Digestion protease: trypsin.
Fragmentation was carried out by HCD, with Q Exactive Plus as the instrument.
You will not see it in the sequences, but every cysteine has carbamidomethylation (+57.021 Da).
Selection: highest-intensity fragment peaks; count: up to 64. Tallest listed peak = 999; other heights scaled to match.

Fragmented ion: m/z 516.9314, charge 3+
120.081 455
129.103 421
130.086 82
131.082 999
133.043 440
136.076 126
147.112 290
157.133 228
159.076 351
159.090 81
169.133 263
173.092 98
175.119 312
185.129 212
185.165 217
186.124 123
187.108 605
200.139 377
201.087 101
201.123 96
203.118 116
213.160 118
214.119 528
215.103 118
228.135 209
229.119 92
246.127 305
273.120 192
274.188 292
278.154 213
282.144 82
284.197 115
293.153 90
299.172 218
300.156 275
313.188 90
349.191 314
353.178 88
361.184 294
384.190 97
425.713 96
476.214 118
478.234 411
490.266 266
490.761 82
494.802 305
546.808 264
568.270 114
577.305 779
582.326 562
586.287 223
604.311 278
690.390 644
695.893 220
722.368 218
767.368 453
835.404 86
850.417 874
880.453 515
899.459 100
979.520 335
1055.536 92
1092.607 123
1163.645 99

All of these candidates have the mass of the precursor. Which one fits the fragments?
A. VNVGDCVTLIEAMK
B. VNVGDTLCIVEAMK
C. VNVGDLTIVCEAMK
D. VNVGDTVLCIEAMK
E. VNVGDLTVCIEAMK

The answer is B, VNVGDTLCIVEAMK.

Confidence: very strong, 99%
Annotation:
y1	147.112
y2	278.154
y3	349.191
y4	478.234
y5	577.305
y6	690.390
y7	850.417
y7++	425.713
b2	214.119
b3	313.188
b6	586.287
y1-H2O	129.103
y1-NH3	130.086
b4-NH3	353.178
b6-H2O	568.270
a2	186.124
int VEA-H2O	282.144
int VEA	300.156
Imm-C(cam)	133.043